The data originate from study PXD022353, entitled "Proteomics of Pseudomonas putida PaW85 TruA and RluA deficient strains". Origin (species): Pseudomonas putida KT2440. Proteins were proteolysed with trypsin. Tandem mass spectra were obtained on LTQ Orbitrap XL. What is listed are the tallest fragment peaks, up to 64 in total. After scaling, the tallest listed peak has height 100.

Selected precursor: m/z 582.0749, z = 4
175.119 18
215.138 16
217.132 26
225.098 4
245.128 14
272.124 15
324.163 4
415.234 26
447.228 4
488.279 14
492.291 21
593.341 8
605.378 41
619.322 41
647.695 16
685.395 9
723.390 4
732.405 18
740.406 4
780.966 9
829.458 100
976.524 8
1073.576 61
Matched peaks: 175.119 [y1+]; 217.132 [PF-CO internal]; 225.098 [SH internal]; 245.128 [PF internal]; 272.124 [b3+]; 415.234 [y7++]; 488.279 [y4+]; 619.322 [y5+]; 647.695 [y17+++]; 685.395 [y18+++]; 732.405 [y6+]; 740.406 [b14-NH3++]; 829.458 [y7+]; 976.524 [y8+]; 1073.576 [y9+]
ID: AAELGVSHVLFKPFPLMELAR 99%
Formula: C109H173N27O27S; Calculated mass: 2324.2715 Da; Precursor error: -0.4 ppm; Share of listed intensity explained: 78%; Cleavages seen: 9 of 20; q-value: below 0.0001; From protein: Response regulator receiver protein (PP_3484, Q88H77); Location: 90-110; Observed mass: 2324.270 Da